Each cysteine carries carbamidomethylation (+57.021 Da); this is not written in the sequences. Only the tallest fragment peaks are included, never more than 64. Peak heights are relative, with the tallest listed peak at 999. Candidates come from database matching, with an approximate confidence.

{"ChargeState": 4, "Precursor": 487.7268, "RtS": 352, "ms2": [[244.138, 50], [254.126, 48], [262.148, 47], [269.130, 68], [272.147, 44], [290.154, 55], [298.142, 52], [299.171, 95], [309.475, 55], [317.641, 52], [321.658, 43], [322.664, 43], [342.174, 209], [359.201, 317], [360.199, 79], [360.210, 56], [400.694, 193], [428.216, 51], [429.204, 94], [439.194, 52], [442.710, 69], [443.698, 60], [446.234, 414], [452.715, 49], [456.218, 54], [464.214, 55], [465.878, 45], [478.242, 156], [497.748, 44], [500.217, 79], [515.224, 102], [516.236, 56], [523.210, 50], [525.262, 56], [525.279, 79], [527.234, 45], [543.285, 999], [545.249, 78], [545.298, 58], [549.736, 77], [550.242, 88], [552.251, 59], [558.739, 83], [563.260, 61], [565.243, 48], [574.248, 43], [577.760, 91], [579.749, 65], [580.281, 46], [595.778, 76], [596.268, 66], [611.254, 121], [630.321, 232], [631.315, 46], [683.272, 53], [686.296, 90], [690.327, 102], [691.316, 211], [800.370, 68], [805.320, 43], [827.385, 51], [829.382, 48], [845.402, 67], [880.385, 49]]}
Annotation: 262.148 is y2, 359.201 is y3, 446.234 is y4, 543.285 is y5, 272.147 is y5^2, 630.321 is y6, 552.251 is y12^2, 580.281 is b6, 845.402 is b8, 595.778 is b13^2, 244.138 is y2-18, 342.174 is y3-17, 429.204 is y4-17, 525.279 is y5-18, 563.260 is b6-17, 690.327 is b7-18, 691.316 is b7-17, 827.385 is b8-18, 442.710 is b9-18^2, 515.224 is b11-17^2, 558.739 is b12-17^2
Peptide call: QSLGHGQHGSGSGQSPSPSR (prob. 0.90)
Modified residues: none | Calculated mass: 1946.8943 Da | Bond coverage: 8 of 19 | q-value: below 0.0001 | Protein match: Hornerin (HRNR, Q86YZ3) | Organism: Homo sapiens | Neutral mass: 1946.878 Da | Order not fixed by the main ion series: Q1-G6, Q7-H8, G9-G13, S19-R20

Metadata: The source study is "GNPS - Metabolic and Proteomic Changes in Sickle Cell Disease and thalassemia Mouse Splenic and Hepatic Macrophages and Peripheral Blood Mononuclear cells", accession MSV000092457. The sample was obtained from Mus musculus. Recorded for this sample: material: spleen macrophages; health: beta-thalassemia; genotype: Hbbth3/+ (heterozygous beta1/beta2 globin deletion). The digesting enzyme was trypsin. Mass spectrometer: timsTOF Pro 2.